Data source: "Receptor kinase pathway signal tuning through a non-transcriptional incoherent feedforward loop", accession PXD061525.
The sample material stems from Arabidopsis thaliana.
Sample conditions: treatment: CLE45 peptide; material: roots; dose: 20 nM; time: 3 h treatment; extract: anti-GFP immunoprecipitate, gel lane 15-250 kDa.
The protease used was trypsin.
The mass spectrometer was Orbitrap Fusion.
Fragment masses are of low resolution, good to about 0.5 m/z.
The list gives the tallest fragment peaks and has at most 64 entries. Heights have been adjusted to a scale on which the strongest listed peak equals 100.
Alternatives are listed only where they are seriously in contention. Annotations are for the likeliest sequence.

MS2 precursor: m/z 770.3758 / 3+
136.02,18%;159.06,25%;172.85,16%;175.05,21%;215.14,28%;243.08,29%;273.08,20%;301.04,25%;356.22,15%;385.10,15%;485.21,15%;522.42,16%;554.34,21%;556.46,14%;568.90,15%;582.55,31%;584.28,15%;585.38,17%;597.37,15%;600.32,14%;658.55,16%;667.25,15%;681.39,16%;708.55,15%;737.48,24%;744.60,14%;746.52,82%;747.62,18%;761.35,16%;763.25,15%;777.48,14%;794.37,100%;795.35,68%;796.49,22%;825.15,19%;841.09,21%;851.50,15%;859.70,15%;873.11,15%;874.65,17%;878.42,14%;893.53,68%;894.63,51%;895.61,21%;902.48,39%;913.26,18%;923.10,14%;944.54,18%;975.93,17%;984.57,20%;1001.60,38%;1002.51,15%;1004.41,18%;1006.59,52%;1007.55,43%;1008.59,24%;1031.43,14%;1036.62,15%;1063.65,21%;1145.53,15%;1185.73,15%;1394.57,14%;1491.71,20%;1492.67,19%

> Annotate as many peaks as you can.
mz,ion
175.05,y1
554.34,y4
667.25,y5
944.54,y7
582.55,y9^2
1394.57,y11
1491.71,y12
746.52,y12^2
913.26,y15^2
243.08,b2
356.22,b3
485.21,b4
1145.53,b10
878.42,b15^2
737.48,y12-H2O^2
215.14,a2
136.02,immonium Y
1492.67,y12 iso1

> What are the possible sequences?
EILELGYPDDGYNYLEHLR
Estimated confidence: 98%

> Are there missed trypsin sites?
None.

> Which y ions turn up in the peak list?
y1, y4, y5, y7, y9, y11, y12 and y15.

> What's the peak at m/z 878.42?
Ion b15^2 is the peak at m/z 878.42: the first 15 residues (EILELGYPDDGYNYL), charge 2+.

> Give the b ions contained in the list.
b2, b3, b4, b10 and b15.